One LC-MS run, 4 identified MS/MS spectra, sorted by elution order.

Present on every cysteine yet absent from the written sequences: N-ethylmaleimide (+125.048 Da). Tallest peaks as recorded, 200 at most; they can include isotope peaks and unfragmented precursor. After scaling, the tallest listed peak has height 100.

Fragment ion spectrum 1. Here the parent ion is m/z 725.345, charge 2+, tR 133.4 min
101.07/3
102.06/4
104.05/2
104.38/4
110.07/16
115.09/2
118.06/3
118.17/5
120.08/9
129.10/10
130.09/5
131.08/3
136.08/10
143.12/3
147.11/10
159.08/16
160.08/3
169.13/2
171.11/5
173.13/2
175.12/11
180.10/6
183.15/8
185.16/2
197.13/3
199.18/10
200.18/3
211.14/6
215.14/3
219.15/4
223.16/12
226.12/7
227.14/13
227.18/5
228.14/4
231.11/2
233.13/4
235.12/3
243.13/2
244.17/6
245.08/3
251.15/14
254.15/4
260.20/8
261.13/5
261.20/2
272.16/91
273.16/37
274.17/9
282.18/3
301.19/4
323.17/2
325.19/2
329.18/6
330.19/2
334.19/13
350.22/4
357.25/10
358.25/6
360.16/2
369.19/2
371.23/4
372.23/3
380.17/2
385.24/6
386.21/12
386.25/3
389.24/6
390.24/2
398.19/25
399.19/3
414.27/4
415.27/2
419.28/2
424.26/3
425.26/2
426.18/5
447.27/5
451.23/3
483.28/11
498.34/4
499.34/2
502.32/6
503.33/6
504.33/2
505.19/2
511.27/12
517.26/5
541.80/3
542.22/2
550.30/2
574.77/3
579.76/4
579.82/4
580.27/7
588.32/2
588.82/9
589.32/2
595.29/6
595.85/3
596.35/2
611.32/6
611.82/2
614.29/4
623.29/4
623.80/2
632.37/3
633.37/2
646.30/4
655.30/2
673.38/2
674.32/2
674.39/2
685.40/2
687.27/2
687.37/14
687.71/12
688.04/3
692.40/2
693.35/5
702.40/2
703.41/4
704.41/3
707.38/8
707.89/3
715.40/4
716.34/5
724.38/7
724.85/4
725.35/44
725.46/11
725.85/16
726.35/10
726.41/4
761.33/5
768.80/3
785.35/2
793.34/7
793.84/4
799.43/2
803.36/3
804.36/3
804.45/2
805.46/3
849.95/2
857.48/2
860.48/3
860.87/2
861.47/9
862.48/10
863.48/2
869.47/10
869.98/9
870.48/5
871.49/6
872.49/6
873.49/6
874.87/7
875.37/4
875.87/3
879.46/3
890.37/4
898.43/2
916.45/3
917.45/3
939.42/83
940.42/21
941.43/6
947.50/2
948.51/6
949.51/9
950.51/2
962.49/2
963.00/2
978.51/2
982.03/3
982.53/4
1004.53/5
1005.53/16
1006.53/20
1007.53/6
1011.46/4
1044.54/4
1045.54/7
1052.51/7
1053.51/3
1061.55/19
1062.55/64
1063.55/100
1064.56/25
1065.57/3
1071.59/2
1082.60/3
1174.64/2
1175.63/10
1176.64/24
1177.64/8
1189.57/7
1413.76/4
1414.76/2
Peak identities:
* 175.12 = y1
* 451.23 = y3
* 580.27 = y4
* 939.42 = y7
* 1052.51 = y8
* 1189.57 = y9
* 595.29 = y9++
* 261.13 = b2
* 398.19 = b3
* 511.27 = b4
* 197.13 = b2-CH4SO
* 334.19 = b3-CH4SO
* 380.17 = b3-H2O
* 447.27 = b4-CH4SO
* 369.19 = b6-H2O++
* 233.13 = a2
* 483.28 = a4
* 693.35 = precursor-CH4SO++
* 716.34 = precursor-H2O++
* 725.35 = precursor++
* 102.06 = imm E
* 104.05 = imm M
* 110.07 = imm H
* 120.08 = imm F
* 399.19 = b3 iso1
* 725.85 = precursor++ iso1
* 726.35 = precursor++ iso2
* 940.42 = y7 iso1
* 941.43 = y7 iso2
* 1053.51 = y8 iso1
Ranking:
1. LM[Oxidation]HIPFDEFER	99%
Modified residues: oxidation on M2
Source protein: Dynein heavy chain, cytoplasmic (Dhc64C, P37276)
Protein positions: 401-411
Further peaks fit a co-eluting peptide: IVHSVDYYNHCEYPYEDEMPNR, 4+, precursor 725.31. Ions: b3 350.22, y3 386.21, y4 517.26, y5 646.30, y6 761.33, y7 890.37

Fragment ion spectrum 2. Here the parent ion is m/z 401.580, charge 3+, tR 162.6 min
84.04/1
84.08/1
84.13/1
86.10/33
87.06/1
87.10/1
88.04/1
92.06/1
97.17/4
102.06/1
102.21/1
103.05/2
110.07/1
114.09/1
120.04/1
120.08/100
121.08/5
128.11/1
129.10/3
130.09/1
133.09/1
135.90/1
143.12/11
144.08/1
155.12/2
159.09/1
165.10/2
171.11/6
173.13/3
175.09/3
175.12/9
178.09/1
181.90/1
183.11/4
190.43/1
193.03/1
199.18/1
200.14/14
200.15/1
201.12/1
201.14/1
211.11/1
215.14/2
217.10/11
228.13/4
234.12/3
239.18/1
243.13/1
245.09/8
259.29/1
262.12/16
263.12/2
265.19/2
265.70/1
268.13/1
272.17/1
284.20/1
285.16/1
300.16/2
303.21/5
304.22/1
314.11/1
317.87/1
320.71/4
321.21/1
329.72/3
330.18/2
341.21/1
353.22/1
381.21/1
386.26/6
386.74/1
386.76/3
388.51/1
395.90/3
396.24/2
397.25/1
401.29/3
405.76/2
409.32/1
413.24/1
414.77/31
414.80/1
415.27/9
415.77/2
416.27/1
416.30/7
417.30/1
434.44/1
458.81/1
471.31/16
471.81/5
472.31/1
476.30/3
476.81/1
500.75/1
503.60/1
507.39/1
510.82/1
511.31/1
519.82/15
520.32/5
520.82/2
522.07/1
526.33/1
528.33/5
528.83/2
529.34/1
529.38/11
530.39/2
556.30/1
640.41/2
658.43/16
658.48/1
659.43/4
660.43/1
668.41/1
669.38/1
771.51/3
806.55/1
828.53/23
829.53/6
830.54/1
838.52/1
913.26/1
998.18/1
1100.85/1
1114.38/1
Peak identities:
* 175.12 = y1
* 303.21 = y2
* 416.30 = y3
* 529.38 = y4
* 265.19 = y4++
* 658.43 = y5
* 329.72 = y5++
* 771.51 = y6
* 386.26 = y6++
* 828.53 = y7
* 414.77 = y7++
* 471.31 = y8++
* 528.33 = y9++
* 262.12 = b2
* 200.14 = y3-NH3++
* 640.41 = y5-H2O
* 320.71 = y5-H2O++
* 405.76 = y7-H2O++
* 519.82 = y9-NH3++
* 245.09 = b2-NH3
* 234.12 = a2
* 395.90 = precursor-NH3+++
* 143.12 = IG-CO internal
* 171.11 = IG internal
* 215.14 = LE-CO internal
* 228.13 = NI internal
* 243.13 = LE internal
* 284.20 = IGL internal
* 285.16 = NIG internal
* 300.16 = GLE internal
* 413.24 = IGLE internal
* 84.04 = imm E-H2O
* 84.08 = imm K-NH3
* 86.10 = imm L/I
* 87.06 = imm N
* 102.06 = imm E
* 120.08 = imm F
* 87.10 = imm L/I iso1
* 121.08 = imm F iso1
* 263.12 = b2 iso1
* 265.70 = y4++ iso1
* 304.22 = y2 iso1
* 321.21 = y5-H2O++ iso1
* 386.76 = y6++ iso1
* 396.24 = precursor-NH3+++ iso1
* 415.27 = y7++ iso1
* 415.77 = y7++ iso2
* 416.27 = y7++ iso3
* 417.30 = y3 iso1
* 471.81 = y8++ iso1
* 472.31 = y8++ iso2
* 520.32 = y9-NH3++ iso1
* 520.82 = y9-NH3++ iso2
* 528.83 = y9++ iso1
* 529.34 = y9++ iso2
* 530.39 = y4 iso1
* 659.43 = y5 iso1
* 660.43 = y5 iso2
* 829.53 = y7 iso1
* 830.54 = y7 iso2
Ranking:
1. FNIGLELLKR	99%
Modified residues: none
Source protein: Probable ubiquitin carboxyl-terminal hydrolase FAF (faf, P55824)
Protein positions: 286-295

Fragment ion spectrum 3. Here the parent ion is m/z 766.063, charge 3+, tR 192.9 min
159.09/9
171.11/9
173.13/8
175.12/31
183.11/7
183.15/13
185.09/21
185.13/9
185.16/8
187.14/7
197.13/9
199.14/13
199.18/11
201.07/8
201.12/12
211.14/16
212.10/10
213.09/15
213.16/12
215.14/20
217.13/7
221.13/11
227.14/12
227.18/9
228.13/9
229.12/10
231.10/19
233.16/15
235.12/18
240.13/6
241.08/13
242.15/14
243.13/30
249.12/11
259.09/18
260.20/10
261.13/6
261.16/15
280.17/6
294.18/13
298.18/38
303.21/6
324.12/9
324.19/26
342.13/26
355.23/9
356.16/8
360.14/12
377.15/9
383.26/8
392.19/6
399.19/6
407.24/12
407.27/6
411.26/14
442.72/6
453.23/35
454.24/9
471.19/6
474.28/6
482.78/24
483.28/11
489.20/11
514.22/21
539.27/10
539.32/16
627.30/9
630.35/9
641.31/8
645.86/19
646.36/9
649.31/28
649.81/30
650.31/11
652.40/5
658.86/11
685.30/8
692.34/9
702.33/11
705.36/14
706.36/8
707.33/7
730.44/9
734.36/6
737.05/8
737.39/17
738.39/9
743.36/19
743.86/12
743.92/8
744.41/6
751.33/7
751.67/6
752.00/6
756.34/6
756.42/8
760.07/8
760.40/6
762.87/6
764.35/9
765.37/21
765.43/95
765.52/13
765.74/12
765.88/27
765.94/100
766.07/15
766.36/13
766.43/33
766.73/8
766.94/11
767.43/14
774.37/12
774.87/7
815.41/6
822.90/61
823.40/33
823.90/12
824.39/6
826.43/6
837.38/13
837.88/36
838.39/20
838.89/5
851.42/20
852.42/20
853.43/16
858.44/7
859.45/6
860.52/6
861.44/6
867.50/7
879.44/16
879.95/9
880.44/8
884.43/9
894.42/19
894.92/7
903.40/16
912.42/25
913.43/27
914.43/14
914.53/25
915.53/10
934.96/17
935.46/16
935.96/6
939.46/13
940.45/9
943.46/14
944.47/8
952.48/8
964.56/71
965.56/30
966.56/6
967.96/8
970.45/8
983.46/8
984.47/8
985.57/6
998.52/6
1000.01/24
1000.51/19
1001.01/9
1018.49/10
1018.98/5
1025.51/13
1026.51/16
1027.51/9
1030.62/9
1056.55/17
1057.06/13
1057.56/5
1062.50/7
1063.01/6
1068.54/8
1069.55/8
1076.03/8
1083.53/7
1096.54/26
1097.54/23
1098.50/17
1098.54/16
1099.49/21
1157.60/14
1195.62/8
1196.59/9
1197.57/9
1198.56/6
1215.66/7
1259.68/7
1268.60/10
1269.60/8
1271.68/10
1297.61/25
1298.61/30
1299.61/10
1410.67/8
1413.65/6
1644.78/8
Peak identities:
* 261.16 = y2
* 392.19 = y3
* 539.27 = y4
* 702.33 = y5
* 815.41 = y6
* 952.48 = y7
* 1297.61 = y10
* 1410.67 = y11
* 774.37 = y12++
* 1644.78 = y13
* 822.90 = y13++
* 879.44 = y14++
* 943.46 = y15++
* 1000.01 = y16++
* 1056.55 = y17++
* 737.05 = y18+++
* 185.09 = b2
* 298.18 = b3
* 411.26 = b4
* 539.32 = b5
* 652.40 = b6
* 685.30 = y5-NH3
* 934.96 = y15-NH3++
* 280.17 = b3-H2O
* 383.26 = a4
* 760.07 = precursor-H2O+++
* 355.23 = LLQ internal
* 737.39 = y18+++ iso1
* 760.40 = precursor-H2O+++ iso1
* 774.87 = y12++ iso1
* 823.40 = y13++ iso1
* 823.90 = y13++ iso2
* 824.39 = y13++ iso3
* 879.95 = y14++ iso1
* 880.44 = y14++ iso2
* 935.46 = y15-NH3++ iso1
* 935.96 = y15-NH3++ iso2
* 1000.51 = y16++ iso1
* 1001.01 = y16++ iso2
* 1057.06 = y17++ iso1
* 1057.56 = y17++ iso2
* 1298.61 = y10 iso1
* 1299.61 = y10 iso2
Ranking:
1. SPLLQLPHLTEDHLYFMNK	99%
Modified residues: none
Source protein: RE14391p (Sec63, Q9VS57)
Protein positions: 383-401

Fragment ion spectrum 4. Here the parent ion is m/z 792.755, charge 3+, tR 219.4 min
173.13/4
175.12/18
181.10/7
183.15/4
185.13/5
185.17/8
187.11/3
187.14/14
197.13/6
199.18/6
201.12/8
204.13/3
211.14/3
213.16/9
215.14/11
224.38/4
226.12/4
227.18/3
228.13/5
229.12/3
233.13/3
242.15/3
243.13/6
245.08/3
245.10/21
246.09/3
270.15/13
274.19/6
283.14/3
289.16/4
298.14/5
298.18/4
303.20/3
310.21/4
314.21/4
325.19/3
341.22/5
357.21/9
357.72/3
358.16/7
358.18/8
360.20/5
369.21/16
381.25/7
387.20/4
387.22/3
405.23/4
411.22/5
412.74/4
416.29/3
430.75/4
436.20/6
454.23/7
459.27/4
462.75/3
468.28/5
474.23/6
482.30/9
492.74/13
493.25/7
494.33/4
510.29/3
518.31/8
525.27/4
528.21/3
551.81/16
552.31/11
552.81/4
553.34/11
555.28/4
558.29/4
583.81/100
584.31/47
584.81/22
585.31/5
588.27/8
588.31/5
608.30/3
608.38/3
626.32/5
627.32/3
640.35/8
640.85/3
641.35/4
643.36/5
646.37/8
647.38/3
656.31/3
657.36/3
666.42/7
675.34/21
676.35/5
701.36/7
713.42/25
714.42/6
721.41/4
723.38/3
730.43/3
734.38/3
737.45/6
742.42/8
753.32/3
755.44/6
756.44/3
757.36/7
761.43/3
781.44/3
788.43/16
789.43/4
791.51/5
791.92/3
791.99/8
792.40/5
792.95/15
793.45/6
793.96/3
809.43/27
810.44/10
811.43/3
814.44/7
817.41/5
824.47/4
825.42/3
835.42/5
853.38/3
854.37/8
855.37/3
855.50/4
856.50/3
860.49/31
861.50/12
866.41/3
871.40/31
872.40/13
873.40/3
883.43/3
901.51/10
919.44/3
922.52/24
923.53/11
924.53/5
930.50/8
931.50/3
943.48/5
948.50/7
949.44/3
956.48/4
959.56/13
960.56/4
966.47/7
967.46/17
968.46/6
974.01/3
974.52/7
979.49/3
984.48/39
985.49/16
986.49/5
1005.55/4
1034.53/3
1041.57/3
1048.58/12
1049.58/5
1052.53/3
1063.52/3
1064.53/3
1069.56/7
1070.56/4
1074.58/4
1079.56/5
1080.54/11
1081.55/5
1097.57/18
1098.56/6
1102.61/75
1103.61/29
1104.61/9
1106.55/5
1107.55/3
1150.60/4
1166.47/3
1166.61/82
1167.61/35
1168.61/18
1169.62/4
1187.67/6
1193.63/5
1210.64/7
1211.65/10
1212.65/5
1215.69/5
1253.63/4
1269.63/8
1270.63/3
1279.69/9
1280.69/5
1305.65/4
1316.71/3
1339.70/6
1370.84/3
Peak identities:
* 175.12 = y1
* 274.19 = y2
* 405.23 = y3
* 518.31 = y4
* 646.37 = y5
* 809.43 = y6
* 922.52 = y7
* 1069.56 = y8
* 1166.61 = y9
* 583.81 = y9++
* 1279.69 = y10
* 640.35 = y10++
* 555.28 = b5
* 626.32 = b6
* 757.36 = b7
* 871.40 = b8
* 984.48 = b9
* 1097.57 = b10
* 1210.64 = b11
* 1005.55 = y8-CH4SO
* 1052.53 = y8-NH3
* 1102.61 = y9-CH4SO
* 551.81 = y9-CH4SO++
* 1215.69 = y10-CH4SO
* 181.10 = b2-H2O
* 608.30 = b6-H2O
* 853.38 = b8-H2O
* 854.37 = b8-NH3
* 966.47 = b9-H2O
* 967.46 = b9-NH3
* 1079.56 = b10-H2O
* 1080.54 = b10-NH3
* 1193.63 = b11-NH3
* 956.48 = a9
* 183.15 = PL-CO internal
* 199.18 = LL-CO internal
* 211.14 = PL internal
* 227.18 = LL internal
* 228.13 = LN internal
* 242.15 = QL internal
* 245.10 = PM[Oxidation] internal
* 246.09 = MN internal
* 325.19 = PLN internal
* 341.22 = NLL internal
* 358.18 = LPM[Oxidation] internal
* 454.23 = PLNE internal
* 525.27 = PLNEA internal
* 656.31 = PLNEAM internal
* 552.31 = y9-CH4SO++ iso1
* 552.81 = y9-CH4SO++ iso2
* 584.31 = y9++ iso1
* 584.81 = y9++ iso2
* 585.31 = y9++ iso3
* 627.32 = b6 iso1
* 640.85 = y10++ iso1
* 641.35 = y10++ iso2
* 647.38 = y5 iso1
* 810.44 = y6 iso1
* 855.37 = b8-NH3 iso1
* 872.40 = b8 iso1
* 873.40 = b8 iso2
* 923.53 = y7 iso1
* 924.53 = y7 iso2
* 968.46 = b9-NH3 iso1
* 985.49 = b9 iso1
* 986.49 = b9 iso2
* 1070.56 = y8 iso1
* 1081.55 = b10-NH3 iso1
* 1098.56 = b10 iso1
* 1103.61 = y9-CH4SO iso1
* 1104.61 = y9-CH4SO iso2
* 1167.61 = y9 iso1
* 1168.61 = y9 iso2
* 1169.62 = y9 iso3
* 1211.65 = b11 iso1
* 1212.65 = b11 iso2
* 1280.69 = y10 iso1
Ranking:
1. TPLNEAMNLLLPM[Oxidation]IYQLMVR	98%
Modified residues: oxidation on M13
Source protein: GH01576p (msk, Q86NK4)
Protein positions: 170-189

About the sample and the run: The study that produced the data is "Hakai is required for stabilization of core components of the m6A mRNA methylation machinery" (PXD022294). The sample was obtained from Drosophila melanogaster. The sample: strain: S2R+; material: cells; genotype: control knockdown (lacZ dsRNA). Digestion was done with trypsin. The measurements used Q Exactive Plus as the mass spectrometer and HCD for fragmentation.